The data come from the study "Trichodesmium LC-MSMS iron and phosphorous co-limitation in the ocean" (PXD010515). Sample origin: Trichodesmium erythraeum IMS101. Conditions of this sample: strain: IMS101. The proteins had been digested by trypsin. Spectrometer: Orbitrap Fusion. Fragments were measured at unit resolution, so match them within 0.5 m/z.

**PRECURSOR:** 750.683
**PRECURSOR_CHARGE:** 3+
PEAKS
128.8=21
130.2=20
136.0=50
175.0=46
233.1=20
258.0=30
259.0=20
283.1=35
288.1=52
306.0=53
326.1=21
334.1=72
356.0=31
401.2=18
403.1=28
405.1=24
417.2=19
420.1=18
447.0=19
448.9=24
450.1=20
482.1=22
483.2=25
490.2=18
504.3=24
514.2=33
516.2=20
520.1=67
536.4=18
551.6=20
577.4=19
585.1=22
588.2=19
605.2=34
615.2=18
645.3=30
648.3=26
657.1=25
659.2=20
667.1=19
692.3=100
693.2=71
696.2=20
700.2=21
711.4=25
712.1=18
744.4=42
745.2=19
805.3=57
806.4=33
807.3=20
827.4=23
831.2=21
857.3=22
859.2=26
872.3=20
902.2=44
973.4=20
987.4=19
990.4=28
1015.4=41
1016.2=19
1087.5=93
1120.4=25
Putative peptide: FWFPC[Carbamidomethyl]FDYPGQLSTSEIR
Match probability: 0.99
Lower-ranked matches: -
Calculated mass: 2249.0252 Da; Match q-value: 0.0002; Protein: Aminopeptidase N (Tery_0295, Q119P9); Species: Trichodesmium erythraeum; Measured neutral mass: 2249.027 Da; Order not fixed by the main ion series: F1-W2, F3-Y8
Explained peaks: 136.0 immonium Y | 175.0 y1 | 288.1 y2 | 306.0 a2 | 334.1 b2 | 417.2 y3 | 504.3 y4 | 605.2 y5 | 659.2 b10^2 | 692.3 y6 | 805.3 y7 | 806.4 y7+i | 857.3 a6 | 990.4 y9 | 1087.5 y10